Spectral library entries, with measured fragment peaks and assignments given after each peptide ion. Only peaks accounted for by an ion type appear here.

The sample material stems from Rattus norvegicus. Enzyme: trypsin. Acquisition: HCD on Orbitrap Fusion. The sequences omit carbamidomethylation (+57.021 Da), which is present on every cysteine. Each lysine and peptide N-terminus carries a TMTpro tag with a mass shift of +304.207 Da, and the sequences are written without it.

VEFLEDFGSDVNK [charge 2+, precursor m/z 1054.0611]
m/z: 120.081; Int: 27 <imm F>
m/z: 305.214; Int: 89 <intact tag>
m/z: 376.287; Int: 28 <a1>
m/z: 404.283; Int: 58 <b1>
m/z: 451.319; Int: 100 <y1>
m/z: 533.325; Int: 43 <b2>
m/z: 565.364; Int: 23 <y2>
m/z: 652.396; Int: 9 <a3>
m/z: 664.430; Int: 18 <y3>
m/z: 680.392; Int: 16 <b3>
m/z: 793.474; Int: 9 <b4>
m/z: 922.515; Int: 10 <b5>
m/z: 1037.547; Int: 13 <b6>
m/z: 1070.575; Int: 13 <y7>
m/z: 1185.604; Int: 9 <y8>
Estimated probability: 99%

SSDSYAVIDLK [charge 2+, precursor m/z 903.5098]
m/z: 136.076; Int: 5 <imm Y>
m/z: 305.214; Int: 46 <intact tag>
m/z: 392.246; Int: 18 <b1>
m/z: 451.319; Int: 100 <y1>
m/z: 564.403; Int: 88 <y2>
m/z: 594.305; Int: 57 <b3>
m/z: 679.430; Int: 40 <y3>
m/z: 681.336; Int: 32 <b4>
m/z: 792.515; Int: 28 <y4>
m/z: 816.406; Int: 25 <a5>
m/z: 826.389; Int: 12 <b5-H2O>
m/z: 844.400; Int: 48 <b5>
m/z: 887.442; Int: 9 <a6>
m/z: 891.576; Int: 5 <y5>
m/z: 915.438; Int: 91 <b6>
m/z: 962.618; Int: 8 <y6>
m/z: 986.513; Int: 6 <a7>
m/z: 1014.506; Int: 50 <b7>
m/z: 1127.586; Int: 16 <b8>
m/z: 1212.712; Int: 6 <y8>
m/z: 1242.615; Int: 28 <b9>
Estimated probability: 99%

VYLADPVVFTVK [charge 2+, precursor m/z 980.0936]
m/z: 120.081; Int: 3 <imm F>
m/z: 136.076; Int: 3 <imm Y>
m/z: 169.133; Int: 10 <int PV-CO>
m/z: 197.128; Int: 14 <int PV>
m/z: 249.160; Int: 3 <int YL-CO>
m/z: 277.155; Int: 2 <int YL>
m/z: 296.197; Int: 12 <int PVV>
m/z: 305.214; Int: 35 <intact tag>
m/z: 312.155; Int: 4 <int DPV>
m/z: 348.191; Int: 3 <int YLA>
m/z: 376.287; Int: 48 <a1>
m/z: 383.192; Int: 2 <int ADPV>
m/z: 404.282; Int: 100 <b1>
m/z: 411.224; Int: 2 <int DPVV>
m/z: 443.265; Int: 3 <int PVVF>
m/z: 451.319; Int: 62 <y1>
m/z: 463.218; Int: 3 <int YLAD>
m/z: 539.351; Int: 10 <a2>
m/z: 544.313; Int: 3 <int PVVFT>
m/z: 550.388; Int: 25 <y2>
m/z: 567.346; Int: 57 <b2>
m/z: 651.436; Int: 24 <y3>
m/z: 680.430; Int: 38 <b3>
m/z: 751.467; Int: 20 <b4>
m/z: 780.493; Int: 4 <y4-H2O>
m/z: 798.504; Int: 23 <y4>
m/z: 866.493; Int: 80 <b5>
m/z: 879.564; Int: 2 <y5-H2O>
m/z: 897.572; Int: 9 <y5>
m/z: 963.544; Int: 3 <b6>
m/z: 1034.622; Int: 2 <a7>
m/z: 1062.614; Int: 8 <b7>
m/z: 1075.682; Int: 2 <y7-H2O>
m/z: 1093.693; Int: 20 <y7>
m/z: 1161.682; Int: 4 <b8>
m/z: 1208.719; Int: 2 <y8>
Estimated probability: 99%

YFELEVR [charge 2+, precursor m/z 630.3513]
m/z: 120.081; Int: 15 <imm F>
m/z: 136.076; Int: 12 <imm Y>
m/z: 157.108; Int: 4 <y1-H2O>
m/z: 158.092; Int: 21 <y1-NH3>
m/z: 175.119; Int: 68 <y1>
m/z: 215.139; Int: 5 <int EL-CO>
m/z: 225.123; Int: 3 <int EL-H2O>
m/z: 243.134; Int: 9 <int EL>
m/z: 257.161; Int: 15 <y2-NH3>
m/z: 274.187; Int: 100 <y2>
m/z: 277.118; Int: 12 <int FE>
m/z: 305.214; Int: 13 <intact tag>
m/z: 372.176; Int: 4 <int ELE>
m/z: 386.203; Int: 2 <y3-NH3>
m/z: 390.202; Int: 7 <int FEL>
m/z: 403.229; Int: 2 <y3>
m/z: 440.282; Int: 12 <a1>
m/z: 468.278; Int: 24 <b1>
m/z: 516.314; Int: 21 <y4>
m/z: 519.245; Int: 4 <int FELE>
m/z: 587.350; Int: 3 <a2>
m/z: 615.346; Int: 15 <b2>
m/z: 645.356; Int: 2 <y5>
m/z: 716.394; Int: 7 <a3>
m/z: 744.389; Int: 41 <b3>
m/z: 792.425; Int: 7 <y6>
m/z: 829.477; Int: 4 <a4>
m/z: 857.472; Int: 13 <b4>
m/z: 986.514; Int: 10 <b5>
Estimated probability: 99%

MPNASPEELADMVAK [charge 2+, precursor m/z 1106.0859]
m/z: 167.081; Int: 2 <int SP-H2O>
m/z: 185.092; Int: 4 <int SP>
m/z: 199.107; Int: 5 <int PE-CO>
m/z: 212.103; Int: 11 <int PN>
m/z: 227.102; Int: 10 <int PE>
m/z: 283.140; Int: 7 <int PNA>
m/z: 305.214; Int: 46 <intact tag>
m/z: 356.145; Int: 16 <int PEE>
m/z: 370.171; Int: 6 <int PNAS>
m/z: 408.259; Int: 51 <a1>
m/z: 436.254; Int: 100 <b1>
m/z: 451.319; Int: 45 <y1>
m/z: 469.228; Int: 7 <int PEEL>
m/z: 522.357; Int: 38 <y2>
m/z: 540.266; Int: 3 <int PEELA>
m/z: 621.424; Int: 12 <y3>
m/z: 647.350; Int: 12 <b3>
m/z: 655.293; Int: 10 <int PEELAD>
m/z: 690.391; Int: 6 <a4>
m/z: 718.387; Int: 16 <b4>
m/z: 752.466; Int: 18 <y4>
m/z: 777.423; Int: 6 <a5>
m/z: 787.407; Int: 5 <b5-H2O>
m/z: 805.418; Int: 20 <b5>
m/z: 867.491; Int: 10 <y5>
m/z: 938.531; Int: 8 <y6>
m/z: 1031.512; Int: 2 <b7>
m/z: 1051.613; Int: 6 <y7>
m/z: 1160.554; Int: 5 <b8>
m/z: 1180.652; Int: 3 <y8>
m/z: 1406.750; Int: 7 <y10>
m/z: 1459.698; Int: 4 <b11>
m/z: 1775.917; Int: 2 <y14>
Estimated probability: 99%

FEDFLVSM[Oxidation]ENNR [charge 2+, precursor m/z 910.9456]
m/z: 120.081; Int: 15 <imm F>
m/z: 158.092; Int: 13 <y1-NH3>
m/z: 175.119; Int: 35 <y1>
m/z: 272.135; Int: 13 <y2-NH3>
m/z: 289.162; Int: 9 <y2>
m/z: 305.214; Int: 39 <intact tag>
m/z: 386.178; Int: 16 <y3-NH3>
m/z: 403.205; Int: 45 <y3>
m/z: 424.288; Int: 31 <a1>
m/z: 452.283; Int: 33 <b1>
m/z: 514.237; Int: 9 <y4-H2O>
m/z: 532.247; Int: 14 <y4>
m/z: 581.325; Int: 18 <b2>
m/z: 615.284; Int: 11 <y5-CH4SO>
m/z: 696.353; Int: 72 <b3>
m/z: 702.317; Int: 27 <y6-CH4SO>
m/z: 801.385; Int: 11 <y7-CH4SO>
m/z: 815.424; Int: 15 <a4>
m/z: 843.422; Int: 49 <b4>
m/z: 878.945; Int: 42 <prec-CH4SO++>
m/z: 914.468; Int: 12 <y8-CH4SO>
m/z: 928.509; Int: 13 <a5>
m/z: 956.505; Int: 43 <b5>
m/z: 1055.573; Int: 21 <b6>
m/z: 1061.538; Int: 100 <y9-CH4SO>
m/z: 1176.560; Int: 16 <y10-CH4SO>
m/z: 1305.606; Int: 10 <y11-CH4SO>
Estimated probability: 99%